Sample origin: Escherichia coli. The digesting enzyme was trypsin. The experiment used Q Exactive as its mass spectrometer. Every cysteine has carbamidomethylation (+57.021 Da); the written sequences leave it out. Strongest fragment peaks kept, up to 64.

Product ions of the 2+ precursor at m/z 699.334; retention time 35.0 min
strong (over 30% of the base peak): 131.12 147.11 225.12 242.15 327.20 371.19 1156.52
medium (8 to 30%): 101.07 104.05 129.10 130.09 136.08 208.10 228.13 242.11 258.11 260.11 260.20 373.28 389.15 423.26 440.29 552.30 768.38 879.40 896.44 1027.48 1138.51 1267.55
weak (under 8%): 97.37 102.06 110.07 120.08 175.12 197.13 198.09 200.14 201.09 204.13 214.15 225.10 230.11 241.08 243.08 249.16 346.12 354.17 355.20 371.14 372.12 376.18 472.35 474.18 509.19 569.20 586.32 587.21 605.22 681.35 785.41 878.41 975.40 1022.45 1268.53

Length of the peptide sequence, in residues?
It has 11 residues.

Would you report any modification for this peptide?
No.

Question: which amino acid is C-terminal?
Lysine (K)

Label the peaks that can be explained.
101.07,imm(Q)
102.06,imm(E)
104.05,imm(M)
129.10,y1-H2O
130.09,y1-NH3
136.08,imm(Y)
147.11,y1
214.15,a2
225.12,b2-NH3
230.11,int QE-CO
242.15,b2
258.11,int QE
260.11,int MQ
260.20,y2
346.12,int SEE
354.17,b3-NH3
371.14,int QEM-H2O
371.19,b3
376.18,y6-NH3(2+)
389.15,int QEM
423.26,y3
474.18,int QSEE
552.30,y4
681.35,y5
768.38,y6
878.41,y7-H2O
879.40,y7-NH3
896.44,y7
975.40,b8
1027.48,y8
1138.51,y9-H2O
1156.52,y9
1267.55,y10-NH3

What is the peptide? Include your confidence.
1) LQEMQSEEYLK (0.99)

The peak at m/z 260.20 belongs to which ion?
The peak at m/z 260.20 belongs to y2, i.e. the last 2 residues (LK), charge 1+.

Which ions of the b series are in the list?
b2, b3 and b8.

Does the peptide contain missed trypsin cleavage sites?
No missed sites.

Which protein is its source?
Cell division protein ZapE (zapE, P64613), residues 359 to 369.